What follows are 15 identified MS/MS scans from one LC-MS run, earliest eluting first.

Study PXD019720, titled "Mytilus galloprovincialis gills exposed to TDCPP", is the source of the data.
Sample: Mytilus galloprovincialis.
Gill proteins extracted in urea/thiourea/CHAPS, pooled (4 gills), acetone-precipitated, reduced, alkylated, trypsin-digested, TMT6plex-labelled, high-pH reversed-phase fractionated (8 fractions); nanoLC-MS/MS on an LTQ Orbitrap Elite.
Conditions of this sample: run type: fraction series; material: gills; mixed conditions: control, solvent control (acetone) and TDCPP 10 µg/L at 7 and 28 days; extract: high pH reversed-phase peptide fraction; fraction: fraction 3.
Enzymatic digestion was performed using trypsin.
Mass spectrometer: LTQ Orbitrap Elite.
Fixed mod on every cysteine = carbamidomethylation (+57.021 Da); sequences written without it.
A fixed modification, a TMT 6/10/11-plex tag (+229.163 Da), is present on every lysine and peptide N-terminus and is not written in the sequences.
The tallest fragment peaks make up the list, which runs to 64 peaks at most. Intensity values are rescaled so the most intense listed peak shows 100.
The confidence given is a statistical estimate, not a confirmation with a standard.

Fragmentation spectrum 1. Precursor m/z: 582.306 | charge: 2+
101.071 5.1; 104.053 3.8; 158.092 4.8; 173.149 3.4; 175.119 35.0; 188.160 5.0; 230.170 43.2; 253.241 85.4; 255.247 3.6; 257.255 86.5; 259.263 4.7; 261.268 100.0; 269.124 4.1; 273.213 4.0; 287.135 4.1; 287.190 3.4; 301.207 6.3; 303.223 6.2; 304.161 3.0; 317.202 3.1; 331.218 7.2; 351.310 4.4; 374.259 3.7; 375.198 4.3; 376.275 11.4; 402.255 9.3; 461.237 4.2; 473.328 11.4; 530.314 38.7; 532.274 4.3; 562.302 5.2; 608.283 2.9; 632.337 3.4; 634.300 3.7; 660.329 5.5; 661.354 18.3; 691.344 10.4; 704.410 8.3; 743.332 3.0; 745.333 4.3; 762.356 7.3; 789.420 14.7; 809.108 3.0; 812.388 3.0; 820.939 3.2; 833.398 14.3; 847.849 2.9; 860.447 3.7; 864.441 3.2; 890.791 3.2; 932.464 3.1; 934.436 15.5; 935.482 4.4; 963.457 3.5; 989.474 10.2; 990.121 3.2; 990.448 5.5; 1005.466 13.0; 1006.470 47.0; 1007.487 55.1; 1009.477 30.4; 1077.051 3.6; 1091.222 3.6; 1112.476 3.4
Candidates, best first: {"TAQMQAER": "very strong, 99%"}
PTMs: only the fixed ones; Calculated monoisotopic mass: 1162.5967 Da; Order not shown by the fragments: none
Annotation: Imm-Q at 101.071, Imm-M at 104.053, y1-NH3 at 158.092, y1 at 175.119, intact tag at 230.170, y2-NH3 at 287.135, a1 at 303.223, y2 at 304.161, b1 at 331.218, a2 at 374.259, y3 at 375.198, b2 at 402.255, b3 at 530.314, y5 at 634.300, b4 at 661.354, y6-NH3 at 745.333, y6 at 762.356, b5 at 789.420, y7 at 833.398, b6 at 860.447

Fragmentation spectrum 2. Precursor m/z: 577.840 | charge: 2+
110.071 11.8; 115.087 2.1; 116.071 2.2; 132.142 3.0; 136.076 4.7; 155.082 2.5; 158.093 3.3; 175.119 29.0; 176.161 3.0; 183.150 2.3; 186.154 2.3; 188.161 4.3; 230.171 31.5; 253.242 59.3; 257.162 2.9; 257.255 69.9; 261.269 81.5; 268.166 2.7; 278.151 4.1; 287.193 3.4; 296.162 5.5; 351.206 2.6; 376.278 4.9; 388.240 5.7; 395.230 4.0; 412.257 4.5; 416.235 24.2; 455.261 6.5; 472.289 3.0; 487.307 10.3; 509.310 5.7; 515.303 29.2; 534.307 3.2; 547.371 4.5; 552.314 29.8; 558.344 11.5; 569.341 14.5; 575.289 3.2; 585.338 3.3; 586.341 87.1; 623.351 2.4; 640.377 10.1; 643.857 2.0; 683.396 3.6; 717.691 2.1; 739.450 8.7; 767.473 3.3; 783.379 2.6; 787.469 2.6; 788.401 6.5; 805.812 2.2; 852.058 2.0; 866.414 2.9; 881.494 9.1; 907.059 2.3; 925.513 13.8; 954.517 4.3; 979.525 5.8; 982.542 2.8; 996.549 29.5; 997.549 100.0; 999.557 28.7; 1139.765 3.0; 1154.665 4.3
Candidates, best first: {"GEVAPPTVR": "very strong, 99%"}
PTMs: only the fixed ones; Calculated monoisotopic mass: 1153.6658 Da; Order not shown by the fragments: P6-T7
Annotation: y1-NH3 at 158.093, y1 at 175.119, intact tag at 230.171, y2-NH3 at 257.162, internal VAP at 268.166, internal PPT-H2O at 278.151, b1 at 287.193, internal PPT at 296.162, a2 at 388.240, internal PPTV at 395.230, b2 at 416.235, y4-NH3 at 455.261, y4 at 472.289, a3 at 487.307, b3 at 515.303, y5-NH3 at 552.314, a4 at 558.344, y5 at 569.341, b4 at 586.341, y6-NH3 at 623.351, y6 at 640.377, b5 at 683.396, y7 at 739.450, b7 at 881.494

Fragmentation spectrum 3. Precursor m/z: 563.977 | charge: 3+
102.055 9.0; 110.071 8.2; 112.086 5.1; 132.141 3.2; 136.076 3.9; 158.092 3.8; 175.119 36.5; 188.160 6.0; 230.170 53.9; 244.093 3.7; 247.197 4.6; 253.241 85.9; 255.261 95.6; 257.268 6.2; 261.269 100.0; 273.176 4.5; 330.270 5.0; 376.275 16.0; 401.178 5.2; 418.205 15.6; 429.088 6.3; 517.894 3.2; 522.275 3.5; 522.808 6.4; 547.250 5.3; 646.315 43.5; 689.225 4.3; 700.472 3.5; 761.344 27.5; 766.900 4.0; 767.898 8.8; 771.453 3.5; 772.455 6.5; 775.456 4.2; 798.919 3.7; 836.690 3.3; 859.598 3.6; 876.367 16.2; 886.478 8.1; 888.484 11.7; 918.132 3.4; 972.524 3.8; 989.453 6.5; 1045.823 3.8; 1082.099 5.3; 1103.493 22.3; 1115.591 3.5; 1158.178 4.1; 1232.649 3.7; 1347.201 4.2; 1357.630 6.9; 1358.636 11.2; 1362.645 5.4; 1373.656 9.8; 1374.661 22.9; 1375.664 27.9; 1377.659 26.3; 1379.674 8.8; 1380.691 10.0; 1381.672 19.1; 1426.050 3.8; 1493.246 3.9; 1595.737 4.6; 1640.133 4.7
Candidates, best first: {"KNLDDVENER": "very strong, 99%"}
PTMs: only the fixed ones; Calculated monoisotopic mass: 1688.9099 Da; Order not shown by the fragments: N8-E9
Annotation: Imm-E at 102.055, Imm-R-NH3 at 112.086, y1-NH3 at 158.092, y1 at 175.119, intact tag at 230.170, y3-NH3 at 401.178, y3 at 418.205, b5(2+) at 522.808, y4 at 547.250, y5 at 646.315, y6 at 761.344, y7 at 876.367, y8 at 989.453, y9 at 1103.493

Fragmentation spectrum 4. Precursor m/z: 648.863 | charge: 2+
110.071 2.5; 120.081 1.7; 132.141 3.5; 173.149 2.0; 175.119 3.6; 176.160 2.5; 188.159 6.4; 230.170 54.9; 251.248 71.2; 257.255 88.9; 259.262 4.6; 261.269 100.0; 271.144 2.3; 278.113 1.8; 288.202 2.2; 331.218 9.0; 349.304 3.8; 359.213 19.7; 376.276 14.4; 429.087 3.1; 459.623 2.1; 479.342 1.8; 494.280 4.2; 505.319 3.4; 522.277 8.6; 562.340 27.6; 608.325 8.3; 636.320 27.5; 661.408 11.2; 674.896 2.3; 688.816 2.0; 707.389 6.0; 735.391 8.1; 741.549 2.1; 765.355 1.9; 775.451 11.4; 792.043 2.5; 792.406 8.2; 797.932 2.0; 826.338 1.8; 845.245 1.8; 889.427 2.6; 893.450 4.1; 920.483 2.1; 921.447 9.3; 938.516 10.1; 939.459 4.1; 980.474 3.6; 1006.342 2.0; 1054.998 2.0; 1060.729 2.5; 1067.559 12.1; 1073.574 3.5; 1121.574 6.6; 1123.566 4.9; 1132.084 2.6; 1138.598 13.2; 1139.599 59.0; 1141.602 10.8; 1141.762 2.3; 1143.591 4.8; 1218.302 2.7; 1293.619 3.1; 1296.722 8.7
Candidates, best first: {"EYNVGEK": "very strong, 99%"}
PTMs: only the fixed ones; Calculated monoisotopic mass: 1295.7127 Da; Order not shown by the fragments: none
Annotation: intact tag at 230.170, a1 at 331.218, b1 at 359.213, y1 at 376.276, a2 at 494.280, y2 at 505.319, b2 at 522.277, y3 at 562.340, a3 at 608.325, b3 at 636.320, y4 at 661.408, a4 at 707.389, b4 at 735.391, y5 at 775.451, b5 at 792.406, b6 at 921.447, y6 at 938.516, parent at 1296.722

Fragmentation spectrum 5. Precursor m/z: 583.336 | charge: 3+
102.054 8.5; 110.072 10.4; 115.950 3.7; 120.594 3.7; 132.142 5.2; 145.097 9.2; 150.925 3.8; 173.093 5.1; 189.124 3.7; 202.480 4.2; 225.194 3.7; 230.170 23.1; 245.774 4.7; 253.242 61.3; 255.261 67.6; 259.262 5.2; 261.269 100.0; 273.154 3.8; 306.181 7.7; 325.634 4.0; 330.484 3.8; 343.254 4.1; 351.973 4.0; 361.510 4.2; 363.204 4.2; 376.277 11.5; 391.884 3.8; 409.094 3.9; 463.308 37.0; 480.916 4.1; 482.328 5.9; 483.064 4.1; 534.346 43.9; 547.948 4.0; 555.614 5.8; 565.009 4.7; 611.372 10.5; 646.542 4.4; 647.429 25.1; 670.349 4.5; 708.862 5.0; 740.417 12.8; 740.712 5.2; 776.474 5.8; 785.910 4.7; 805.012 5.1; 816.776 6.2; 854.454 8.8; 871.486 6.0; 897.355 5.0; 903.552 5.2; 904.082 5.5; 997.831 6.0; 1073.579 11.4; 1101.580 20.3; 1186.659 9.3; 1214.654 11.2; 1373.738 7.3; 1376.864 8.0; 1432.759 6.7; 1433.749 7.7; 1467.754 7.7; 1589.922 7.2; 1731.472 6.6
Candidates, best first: {"LREENTELASK": "very strong, 99%"}
PTMs: only the fixed ones; Calculated monoisotopic mass: 1746.9882 Da; Order not shown by the fragments: R2-N5
Annotation: Imm-E at 102.054, intact tag at 230.170, b1 at 343.254, y1 at 376.277, y2 at 463.308, b2-NH3 at 482.328, y3 at 534.346, b3-NH3 at 611.372, y4 at 647.429, b4-NH3 at 740.417, y5 at 776.474, b5-NH3 at 854.454, b5 at 871.486, a7 at 1073.579, b7 at 1101.580, a8 at 1186.659, b8 at 1214.654

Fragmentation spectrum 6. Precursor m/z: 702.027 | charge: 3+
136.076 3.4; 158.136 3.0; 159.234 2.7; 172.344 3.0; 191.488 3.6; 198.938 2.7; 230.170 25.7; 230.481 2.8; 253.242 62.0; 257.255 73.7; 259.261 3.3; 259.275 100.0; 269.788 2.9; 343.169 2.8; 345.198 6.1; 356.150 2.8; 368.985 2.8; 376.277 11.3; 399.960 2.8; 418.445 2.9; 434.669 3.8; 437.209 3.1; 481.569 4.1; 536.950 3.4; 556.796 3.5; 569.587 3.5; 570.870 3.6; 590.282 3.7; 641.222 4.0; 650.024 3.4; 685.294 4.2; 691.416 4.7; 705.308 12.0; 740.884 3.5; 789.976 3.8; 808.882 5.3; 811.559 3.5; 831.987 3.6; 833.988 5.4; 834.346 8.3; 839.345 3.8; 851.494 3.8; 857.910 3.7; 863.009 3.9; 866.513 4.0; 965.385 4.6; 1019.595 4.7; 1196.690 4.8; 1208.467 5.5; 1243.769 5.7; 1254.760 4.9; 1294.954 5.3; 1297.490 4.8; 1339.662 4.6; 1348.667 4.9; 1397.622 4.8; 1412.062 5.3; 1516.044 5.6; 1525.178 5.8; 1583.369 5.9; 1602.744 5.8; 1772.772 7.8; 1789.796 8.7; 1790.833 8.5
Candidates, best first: {"DMNDEMENYKK": "strong, 90%"}
PTMs: only the fixed ones; Calculated monoisotopic mass: 2103.0585 Da; Order not shown by the fragments: M2-N3, E7-N8, Y9-K10
Annotation: Imm-Y at 136.076, intact tag at 230.170, b1 at 345.198, y1 at 376.277, b3 at 590.282, b4 at 705.308, b5 at 834.346, b6 at 965.385, b8 at 1208.467

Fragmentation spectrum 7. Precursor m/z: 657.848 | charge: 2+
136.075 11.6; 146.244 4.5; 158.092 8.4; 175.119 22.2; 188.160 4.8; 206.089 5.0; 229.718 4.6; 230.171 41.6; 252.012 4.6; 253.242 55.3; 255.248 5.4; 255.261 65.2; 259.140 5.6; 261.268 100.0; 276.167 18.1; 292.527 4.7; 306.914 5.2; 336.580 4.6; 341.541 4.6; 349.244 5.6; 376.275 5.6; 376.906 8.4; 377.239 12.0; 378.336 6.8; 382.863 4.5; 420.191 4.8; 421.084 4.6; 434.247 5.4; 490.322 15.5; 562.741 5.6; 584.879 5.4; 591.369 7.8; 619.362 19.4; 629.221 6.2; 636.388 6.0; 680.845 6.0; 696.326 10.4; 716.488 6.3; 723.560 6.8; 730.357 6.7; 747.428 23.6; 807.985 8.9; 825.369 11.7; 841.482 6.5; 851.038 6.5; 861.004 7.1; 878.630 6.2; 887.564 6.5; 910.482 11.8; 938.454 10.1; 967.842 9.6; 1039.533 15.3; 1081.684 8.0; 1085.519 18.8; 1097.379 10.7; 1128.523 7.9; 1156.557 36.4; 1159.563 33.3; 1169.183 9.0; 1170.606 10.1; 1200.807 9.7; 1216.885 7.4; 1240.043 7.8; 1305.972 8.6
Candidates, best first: {"FIEQYETR": "very strong, 99%"}
PTMs: only the fixed ones; Calculated monoisotopic mass: 1313.6819 Da; Order not shown by the fragments: none
Annotation: Imm-Y at 136.075, y1-NH3 at 158.092, y1 at 175.119, intact tag at 230.171, y2-NH3 at 259.140, y2 at 276.167, a1 at 349.244, b1 at 377.239, b2 at 490.322, a3 at 591.369, b3 at 619.362, y5 at 696.326, b4 at 747.428, y6 at 825.369, b5 at 910.482, y7 at 938.454, b6 at 1039.533

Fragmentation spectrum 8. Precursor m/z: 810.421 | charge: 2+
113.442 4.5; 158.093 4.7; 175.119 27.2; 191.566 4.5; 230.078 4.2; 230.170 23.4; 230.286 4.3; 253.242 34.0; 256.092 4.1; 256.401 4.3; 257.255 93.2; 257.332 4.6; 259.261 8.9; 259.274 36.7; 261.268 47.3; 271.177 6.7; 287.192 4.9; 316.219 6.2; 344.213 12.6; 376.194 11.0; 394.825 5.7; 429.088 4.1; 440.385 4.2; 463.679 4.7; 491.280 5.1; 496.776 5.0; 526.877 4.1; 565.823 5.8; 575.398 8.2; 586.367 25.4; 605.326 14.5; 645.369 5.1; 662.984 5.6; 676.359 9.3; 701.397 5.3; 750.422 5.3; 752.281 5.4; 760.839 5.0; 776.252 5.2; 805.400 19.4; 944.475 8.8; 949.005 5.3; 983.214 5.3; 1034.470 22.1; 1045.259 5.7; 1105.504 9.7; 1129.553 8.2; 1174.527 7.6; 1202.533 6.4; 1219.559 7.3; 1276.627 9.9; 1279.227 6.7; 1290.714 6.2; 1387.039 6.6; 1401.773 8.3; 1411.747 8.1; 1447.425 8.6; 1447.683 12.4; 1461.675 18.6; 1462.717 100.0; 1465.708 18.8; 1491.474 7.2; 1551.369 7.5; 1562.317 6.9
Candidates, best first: {"NFNAENDANILR": "very strong, 99%"}
PTMs: only the fixed ones; Calculated monoisotopic mass: 1618.8266 Da; Order not shown by the fragments: none
Annotation: y1-NH3 at 158.093, y1 at 175.119, intact tag at 230.170, y2-NH3 at 271.177, a1 at 316.219, b1 at 344.213, b2 at 491.280, y5 at 586.367, b3 at 605.326, b4 at 676.359, y6 at 701.397, b5 at 805.400, y8 at 944.475, b7 at 1034.470, b8 at 1105.504, y10 at 1129.553, b9-NH3 at 1202.533, b9 at 1219.559, y11 at 1276.627

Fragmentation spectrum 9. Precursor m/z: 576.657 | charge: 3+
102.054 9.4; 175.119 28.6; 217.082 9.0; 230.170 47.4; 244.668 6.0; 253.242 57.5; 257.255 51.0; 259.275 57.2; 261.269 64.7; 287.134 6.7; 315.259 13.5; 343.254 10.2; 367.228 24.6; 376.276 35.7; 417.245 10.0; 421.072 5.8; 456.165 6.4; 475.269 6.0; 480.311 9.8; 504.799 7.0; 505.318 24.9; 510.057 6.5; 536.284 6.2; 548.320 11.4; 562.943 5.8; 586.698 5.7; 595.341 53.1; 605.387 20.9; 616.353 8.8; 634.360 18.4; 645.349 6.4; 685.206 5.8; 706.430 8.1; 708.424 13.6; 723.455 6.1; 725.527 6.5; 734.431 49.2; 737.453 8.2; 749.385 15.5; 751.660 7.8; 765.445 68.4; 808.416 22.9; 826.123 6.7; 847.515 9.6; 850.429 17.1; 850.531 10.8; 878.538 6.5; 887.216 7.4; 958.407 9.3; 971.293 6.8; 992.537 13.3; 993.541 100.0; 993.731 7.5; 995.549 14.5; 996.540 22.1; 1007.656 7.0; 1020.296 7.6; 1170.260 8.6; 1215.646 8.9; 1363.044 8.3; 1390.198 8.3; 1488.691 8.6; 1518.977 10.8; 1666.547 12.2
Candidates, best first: {"HLDLGLTDEEK": "very strong, 99%"}
PTMs: only the fixed ones; Calculated monoisotopic mass: 1726.9507 Da; Order not shown by the fragments: none
Annotation: Imm-E at 102.054, intact tag at 230.170, b1 at 367.228, y1 at 376.276, b2 at 480.311, y2 at 505.318, b3 at 595.341, y3-H2O at 616.353, y3 at 634.360, b4 at 708.424, a5 at 737.453, y4 at 749.385, b5 at 765.445, y5 at 850.429

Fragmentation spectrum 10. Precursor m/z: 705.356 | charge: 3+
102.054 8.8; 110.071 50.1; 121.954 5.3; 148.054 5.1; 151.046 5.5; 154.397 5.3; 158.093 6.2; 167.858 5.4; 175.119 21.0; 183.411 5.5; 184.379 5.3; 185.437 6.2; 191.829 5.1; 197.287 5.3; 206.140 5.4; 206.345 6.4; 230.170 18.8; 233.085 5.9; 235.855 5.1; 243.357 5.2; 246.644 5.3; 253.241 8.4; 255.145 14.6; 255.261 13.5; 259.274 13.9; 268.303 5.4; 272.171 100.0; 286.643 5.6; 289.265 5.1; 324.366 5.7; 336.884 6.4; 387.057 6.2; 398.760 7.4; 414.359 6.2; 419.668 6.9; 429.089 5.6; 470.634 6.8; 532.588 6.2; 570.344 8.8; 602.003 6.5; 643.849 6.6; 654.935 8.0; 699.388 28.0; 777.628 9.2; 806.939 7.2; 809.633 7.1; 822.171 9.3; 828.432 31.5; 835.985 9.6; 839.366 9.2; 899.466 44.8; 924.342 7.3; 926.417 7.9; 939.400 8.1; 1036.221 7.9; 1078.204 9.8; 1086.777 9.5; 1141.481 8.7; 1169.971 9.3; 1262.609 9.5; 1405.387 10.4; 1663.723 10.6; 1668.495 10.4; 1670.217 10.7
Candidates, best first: {"TPAAEEAHFQAMITDPR": "strong, 90%"}
PTMs: only the fixed ones; Calculated monoisotopic mass: 2113.0465 Da; Order not shown by the fragments: T1-A4, H8-D15
Annotation: Imm-E at 102.054, Imm-H at 110.071, y1-NH3 at 158.093, y1 at 175.119, intact tag at 230.170, y2-NH3 at 255.145, y2 at 272.171, b4 at 570.344, b5 at 699.388, b6 at 828.432, b7 at 899.466

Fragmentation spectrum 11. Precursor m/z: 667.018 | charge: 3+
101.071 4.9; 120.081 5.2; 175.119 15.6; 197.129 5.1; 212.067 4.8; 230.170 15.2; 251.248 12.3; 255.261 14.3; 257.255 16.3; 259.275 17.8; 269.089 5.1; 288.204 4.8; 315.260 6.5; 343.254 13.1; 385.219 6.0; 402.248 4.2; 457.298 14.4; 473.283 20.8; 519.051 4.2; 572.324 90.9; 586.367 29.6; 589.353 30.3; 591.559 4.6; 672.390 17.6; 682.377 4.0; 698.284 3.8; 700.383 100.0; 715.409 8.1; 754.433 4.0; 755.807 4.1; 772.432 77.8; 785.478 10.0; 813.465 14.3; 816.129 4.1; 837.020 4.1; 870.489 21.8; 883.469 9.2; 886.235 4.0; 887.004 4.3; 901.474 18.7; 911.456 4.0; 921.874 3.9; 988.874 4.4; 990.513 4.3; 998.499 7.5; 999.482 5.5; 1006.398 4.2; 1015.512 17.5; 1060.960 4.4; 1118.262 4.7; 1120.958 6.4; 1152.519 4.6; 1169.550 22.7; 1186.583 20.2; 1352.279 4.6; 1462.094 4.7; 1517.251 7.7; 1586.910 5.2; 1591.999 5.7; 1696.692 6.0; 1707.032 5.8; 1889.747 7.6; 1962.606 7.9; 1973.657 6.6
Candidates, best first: {"LNDQLGNNEGELANLR": "very strong, 99%"}
PTMs: only the fixed ones; Calculated monoisotopic mass: 1998.0333 Da; Order not shown by the fragments: none
Annotation: Imm-Q at 101.071, y1 at 175.119, intact tag at 230.170, y2 at 288.204, a1 at 315.260, b1 at 343.254, y3-NH3 at 385.219, y3 at 402.248, b2 at 457.298, y4 at 473.283, b3 at 572.324, y5 at 586.367, a4 at 672.390, b4-H2O at 682.377, b4 at 700.383, y6 at 715.409, y7 at 772.432, a5 at 785.478, b5 at 813.465, b6 at 870.489, y8-H2O at 883.469, y8 at 901.474, y9-NH3 at 998.499, y9 at 1015.512, y11-NH3 at 1169.550, y11 at 1186.583

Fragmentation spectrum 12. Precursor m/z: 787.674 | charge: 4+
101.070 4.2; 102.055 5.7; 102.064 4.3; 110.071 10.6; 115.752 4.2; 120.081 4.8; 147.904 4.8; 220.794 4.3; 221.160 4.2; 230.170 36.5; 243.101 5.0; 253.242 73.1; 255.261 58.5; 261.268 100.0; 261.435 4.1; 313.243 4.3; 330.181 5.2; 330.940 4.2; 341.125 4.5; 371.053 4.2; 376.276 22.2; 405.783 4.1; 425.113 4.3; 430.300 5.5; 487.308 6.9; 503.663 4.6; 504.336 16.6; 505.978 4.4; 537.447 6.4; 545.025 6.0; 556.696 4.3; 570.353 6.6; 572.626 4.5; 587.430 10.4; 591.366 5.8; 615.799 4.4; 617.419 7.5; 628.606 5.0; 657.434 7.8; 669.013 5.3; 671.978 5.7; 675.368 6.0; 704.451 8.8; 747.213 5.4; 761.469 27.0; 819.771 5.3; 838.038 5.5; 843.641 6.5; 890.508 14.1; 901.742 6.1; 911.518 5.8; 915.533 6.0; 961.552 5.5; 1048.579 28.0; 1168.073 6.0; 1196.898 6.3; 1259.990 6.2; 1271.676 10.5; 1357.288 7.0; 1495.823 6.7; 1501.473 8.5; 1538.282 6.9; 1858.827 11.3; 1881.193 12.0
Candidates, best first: {"KVQQELEDAEERADSAEGSLQK": "strong, 90%"}
PTMs: only the fixed ones; Calculated monoisotopic mass: 3146.6664 Da; Order not shown by the fragments: V2-D14
Annotation: Imm-Q at 101.070, Imm-E at 102.055, intact tag at 230.170, y1 at 376.276, y2-NH3 at 487.308, y2 at 504.336, b1 at 587.430, y3 at 617.419, y4 at 704.451, y5 at 761.469, y6 at 890.508, y7 at 961.552, y8 at 1048.579

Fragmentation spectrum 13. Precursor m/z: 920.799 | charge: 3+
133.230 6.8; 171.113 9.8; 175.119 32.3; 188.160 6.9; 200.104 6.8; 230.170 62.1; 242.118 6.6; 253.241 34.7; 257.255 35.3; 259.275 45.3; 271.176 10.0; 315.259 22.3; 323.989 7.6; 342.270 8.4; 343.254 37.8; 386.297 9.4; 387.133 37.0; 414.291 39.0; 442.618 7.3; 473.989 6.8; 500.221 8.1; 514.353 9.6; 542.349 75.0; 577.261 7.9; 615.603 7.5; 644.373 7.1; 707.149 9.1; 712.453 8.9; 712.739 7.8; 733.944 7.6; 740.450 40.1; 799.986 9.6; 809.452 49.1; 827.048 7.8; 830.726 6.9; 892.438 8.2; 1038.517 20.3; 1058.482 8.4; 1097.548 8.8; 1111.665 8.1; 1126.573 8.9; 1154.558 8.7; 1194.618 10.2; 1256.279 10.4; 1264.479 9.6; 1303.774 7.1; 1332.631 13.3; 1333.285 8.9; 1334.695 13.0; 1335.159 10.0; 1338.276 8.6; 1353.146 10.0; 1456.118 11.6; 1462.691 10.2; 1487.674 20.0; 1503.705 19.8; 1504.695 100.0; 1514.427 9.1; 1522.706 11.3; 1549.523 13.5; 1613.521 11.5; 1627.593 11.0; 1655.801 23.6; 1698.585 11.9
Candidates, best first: {"IAQPTPCEIPDDRNDSYLSALR": "strong, 90%"}
PTMs: only the fixed ones; Calculated monoisotopic mass: 2759.3751 Da; Order not shown by the fragments: P4-T5, P6-E8, I9-D12, N14-D15, S16-L21
Annotation: y1 at 175.119, internal AQ at 200.104, intact tag at 230.170, y2-NH3 at 271.176, a1 at 315.259, b1 at 343.254, a2 at 386.297, internal PCE at 387.133, b2 at 414.291, a3 at 514.353, b3 at 542.349, a5 at 712.453, b5 at 740.450, y7 at 809.452, y9 at 1038.517, b8 at 1126.573, y10 at 1194.618, y13-H2O at 1503.705, y13-NH3 at 1504.695

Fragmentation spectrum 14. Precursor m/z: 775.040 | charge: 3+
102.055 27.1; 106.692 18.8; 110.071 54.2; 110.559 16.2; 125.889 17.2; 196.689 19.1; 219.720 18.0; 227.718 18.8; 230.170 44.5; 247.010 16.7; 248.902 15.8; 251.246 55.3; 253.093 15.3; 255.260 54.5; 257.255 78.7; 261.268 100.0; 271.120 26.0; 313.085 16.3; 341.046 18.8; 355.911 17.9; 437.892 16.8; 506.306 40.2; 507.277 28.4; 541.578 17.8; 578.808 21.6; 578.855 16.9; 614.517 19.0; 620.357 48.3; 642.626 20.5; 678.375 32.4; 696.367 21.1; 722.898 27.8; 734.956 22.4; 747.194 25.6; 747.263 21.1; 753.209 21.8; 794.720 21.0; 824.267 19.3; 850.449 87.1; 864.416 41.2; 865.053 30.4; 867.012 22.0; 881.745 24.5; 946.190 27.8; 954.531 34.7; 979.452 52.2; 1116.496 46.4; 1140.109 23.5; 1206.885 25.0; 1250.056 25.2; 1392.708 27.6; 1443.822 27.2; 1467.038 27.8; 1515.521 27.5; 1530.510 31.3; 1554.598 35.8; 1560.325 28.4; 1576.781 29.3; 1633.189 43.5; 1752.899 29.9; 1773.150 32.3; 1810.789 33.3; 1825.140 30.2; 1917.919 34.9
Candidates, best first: {"GGYLTEIEDHDENDFIAR": "strong, 90%"}
PTMs: only the fixed ones; Calculated monoisotopic mass: 2322.0967 Da; Order not shown by the fragments: G1-Y3, T5-E6, I7-D9, E12-D14, F15-R18
Annotation: Imm-E at 102.055, Imm-H at 110.071, intact tag at 230.170, y4 at 506.306, b3 at 507.277, b4 at 620.357, b6 at 850.449, y7 at 864.416, y8 at 979.452, y9 at 1116.496

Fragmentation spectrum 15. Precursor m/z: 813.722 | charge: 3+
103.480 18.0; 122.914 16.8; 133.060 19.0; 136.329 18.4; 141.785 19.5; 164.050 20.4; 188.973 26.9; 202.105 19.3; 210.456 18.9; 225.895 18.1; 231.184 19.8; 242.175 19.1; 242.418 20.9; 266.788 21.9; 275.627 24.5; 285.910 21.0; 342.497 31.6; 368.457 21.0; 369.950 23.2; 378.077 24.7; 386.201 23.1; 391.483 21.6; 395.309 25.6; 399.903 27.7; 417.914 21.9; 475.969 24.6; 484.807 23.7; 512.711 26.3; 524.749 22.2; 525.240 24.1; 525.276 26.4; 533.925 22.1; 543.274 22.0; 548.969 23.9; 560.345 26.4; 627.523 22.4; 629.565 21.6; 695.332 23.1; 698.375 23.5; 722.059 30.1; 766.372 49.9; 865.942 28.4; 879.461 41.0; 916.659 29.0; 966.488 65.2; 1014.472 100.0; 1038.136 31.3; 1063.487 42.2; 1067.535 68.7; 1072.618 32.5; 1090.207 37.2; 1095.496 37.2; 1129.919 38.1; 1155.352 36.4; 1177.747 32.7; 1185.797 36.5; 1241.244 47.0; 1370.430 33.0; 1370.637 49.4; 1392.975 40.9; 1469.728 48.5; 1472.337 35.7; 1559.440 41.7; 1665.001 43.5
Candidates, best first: {"FFSSNSDTEQTSLAEYVER": "strong, 90%"}
PTMs: only the fixed ones; Calculated monoisotopic mass: 2438.1441 Da; Order not shown by the fragments: F1-S4, N5-D7, T8-Q10, E15-R19
Annotation: y3-NH3 at 386.201, y5 at 695.332, b4 at 698.375, y6 at 766.372, y7 at 879.461, y8 at 966.488, b7 at 1014.472, y9 at 1067.535